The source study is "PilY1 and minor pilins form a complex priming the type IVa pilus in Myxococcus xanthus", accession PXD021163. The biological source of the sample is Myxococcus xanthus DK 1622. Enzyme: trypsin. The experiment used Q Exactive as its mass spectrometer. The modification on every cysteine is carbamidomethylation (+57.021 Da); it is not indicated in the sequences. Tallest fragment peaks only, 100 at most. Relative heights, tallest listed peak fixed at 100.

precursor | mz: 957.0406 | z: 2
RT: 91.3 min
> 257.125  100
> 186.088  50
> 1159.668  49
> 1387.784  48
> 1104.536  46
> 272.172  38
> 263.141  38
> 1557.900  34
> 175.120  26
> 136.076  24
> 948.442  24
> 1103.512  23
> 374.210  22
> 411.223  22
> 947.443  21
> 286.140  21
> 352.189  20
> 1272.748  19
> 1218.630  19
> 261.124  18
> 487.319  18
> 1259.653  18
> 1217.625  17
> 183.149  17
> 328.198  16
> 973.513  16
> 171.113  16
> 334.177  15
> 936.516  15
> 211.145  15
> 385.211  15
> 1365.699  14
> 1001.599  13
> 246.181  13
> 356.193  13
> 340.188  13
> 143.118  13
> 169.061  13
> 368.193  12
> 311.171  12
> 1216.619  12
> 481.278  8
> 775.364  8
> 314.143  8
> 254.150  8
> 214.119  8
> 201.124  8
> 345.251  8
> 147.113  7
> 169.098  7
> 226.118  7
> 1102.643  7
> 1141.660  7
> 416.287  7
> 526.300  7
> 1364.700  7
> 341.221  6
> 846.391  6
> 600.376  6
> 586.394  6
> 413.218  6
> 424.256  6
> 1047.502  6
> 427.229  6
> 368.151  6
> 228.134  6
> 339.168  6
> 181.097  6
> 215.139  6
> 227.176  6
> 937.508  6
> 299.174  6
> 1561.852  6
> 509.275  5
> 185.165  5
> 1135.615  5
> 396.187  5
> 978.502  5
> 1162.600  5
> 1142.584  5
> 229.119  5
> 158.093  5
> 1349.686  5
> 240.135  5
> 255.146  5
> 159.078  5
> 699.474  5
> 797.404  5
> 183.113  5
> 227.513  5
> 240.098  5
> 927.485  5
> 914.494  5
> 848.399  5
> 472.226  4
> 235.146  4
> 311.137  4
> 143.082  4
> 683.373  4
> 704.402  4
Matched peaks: 147.113: y1, 158.093: a2, 169.061: b2-NH3, 186.088: b2, 228.134: AVG internal, 240.098: b3-NH3, 246.181: y2, 257.125: b3, 286.140: GID internal, 299.174: QAV internal, 328.198: a4, 339.168: b4-NH3, 341.221: AVGI internal, 345.251: y3, 356.193: b4, 385.211: VGID internal, 396.187: b5-NH3, 413.218: b5, 416.287: y4, 487.319: y5, 509.275: b6-NH3, 526.300: b6, 586.394: y6, 699.474: y7, 1001.599: y10, 1102.643: y11, 1141.660: y12-H2O, 1159.668: y12, 1272.748: y13, 1387.784: y14, 1557.900: y16
Sequences that fit: {"GQAVGIDLGTTNSLVAAVVK": 0.99}
PTMs: none
Molecular formula: C83H145N23O28
Calculated mass: 1912.0629 Da
Share of listed intensity explained: 40%
Cleavages seen: 16 of 19
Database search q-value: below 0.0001
Taxon: Myxococcus xanthus
Neutral mass: 1912.067 Da
Order not fixed by the main ion series: G1-Q2, T11-S13